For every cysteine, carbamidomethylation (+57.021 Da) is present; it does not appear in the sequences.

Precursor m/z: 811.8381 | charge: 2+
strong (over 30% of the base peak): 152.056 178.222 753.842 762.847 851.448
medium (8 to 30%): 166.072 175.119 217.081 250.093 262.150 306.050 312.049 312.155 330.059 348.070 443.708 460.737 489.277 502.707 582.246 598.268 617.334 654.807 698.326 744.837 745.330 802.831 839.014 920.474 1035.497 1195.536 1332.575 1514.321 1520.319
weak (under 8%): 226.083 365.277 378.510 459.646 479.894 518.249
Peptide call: ESLCDS(+79.97)PHQNLSR
How sure: 0.99
Precursor mass error: +3.7 ppm; Neutral mass: 1621.662 Da; Order not fixed by the main ion series: E1-S2, L3-S6, P7-H8, N10-L11
Fragment matches: 762.847 prec-H3PO4++; 851.448 y7; 802.831 prec-H2O++; 1035.497 y9-H3PO4; 617.334 y5; 489.277 y4; 175.119 y1; 598.268 y10-H3PO4++; 312.155 b3-H2O; 460.737 y8-H3PO4++; 654.807 y11-H3PO4++; 262.150 y2; 920.474 y8-H3PO4; 1195.536 y10-H3PO4; 698.326 y12-H3PO4++; 217.081 b2; 518.249 y9-H3PO4++

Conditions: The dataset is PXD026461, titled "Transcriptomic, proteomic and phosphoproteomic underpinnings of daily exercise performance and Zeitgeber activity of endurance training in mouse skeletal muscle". Taxonomy: Mus musculus.